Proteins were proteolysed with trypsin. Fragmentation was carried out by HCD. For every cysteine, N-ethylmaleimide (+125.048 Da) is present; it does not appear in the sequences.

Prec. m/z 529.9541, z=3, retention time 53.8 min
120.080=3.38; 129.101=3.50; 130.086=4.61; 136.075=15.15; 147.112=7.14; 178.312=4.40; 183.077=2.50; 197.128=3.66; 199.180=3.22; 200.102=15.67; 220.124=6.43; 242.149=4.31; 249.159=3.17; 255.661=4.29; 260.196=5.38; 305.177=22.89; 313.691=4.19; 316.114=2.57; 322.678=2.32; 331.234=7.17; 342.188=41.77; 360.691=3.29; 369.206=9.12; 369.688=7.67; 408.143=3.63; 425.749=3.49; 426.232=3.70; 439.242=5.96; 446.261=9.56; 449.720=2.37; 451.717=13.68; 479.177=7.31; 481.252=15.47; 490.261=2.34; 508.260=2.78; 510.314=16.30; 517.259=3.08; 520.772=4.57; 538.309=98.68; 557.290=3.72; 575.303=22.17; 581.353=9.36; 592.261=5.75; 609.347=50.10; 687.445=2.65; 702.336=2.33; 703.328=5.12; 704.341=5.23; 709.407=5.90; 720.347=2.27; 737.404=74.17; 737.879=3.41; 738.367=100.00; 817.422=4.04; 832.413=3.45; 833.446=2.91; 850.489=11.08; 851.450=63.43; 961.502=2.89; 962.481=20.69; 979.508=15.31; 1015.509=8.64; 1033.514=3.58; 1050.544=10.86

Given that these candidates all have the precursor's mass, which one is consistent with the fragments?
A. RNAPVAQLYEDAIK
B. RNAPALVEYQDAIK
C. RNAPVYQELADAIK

RNAPVAQLYEDAIK, option A. Matched b and y ions: 22 for A, 8 for B and 10 for C.

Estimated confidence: 99%
Fragment assignments: {"y6": 738.367, "b5": 538.309, "b7": 737.404, "y7": 851.450, "b6": 609.347, "b3": 342.188, "b6^2": 305.177, "y5": 575.303, "y8-NH3": 962.481, "a5": 510.314, "internal AQ": 200.102, "y8-H2O^2": 481.252, "y8": 979.508, "immonium Y": 136.075, "b8": 850.489, "y9": 1050.544, "y4": 446.261, "a6": 581.353, "b7^2": 369.206, "y6^2": 369.688, "internal YEDA": 479.177, "y3": 331.234, "y1": 147.112, "b4^2": 220.124, "b4": 439.242, "a7": 709.407, "y2": 260.196, "y1-NH3": 130.086, "internal QL": 242.149, "y5-H2O": 557.290, "y7^2": 426.232, "internal PV": 197.128, "internal YED": 408.143, "y9-NH3": 1033.514, "y1-H2O": 129.101, "b8^2": 425.749, "b7-NH3^2": 360.691, "y9-NH3^2": 517.259, "y8-H2O": 961.502, "internal EDA": 316.114, "y8^2": 490.261}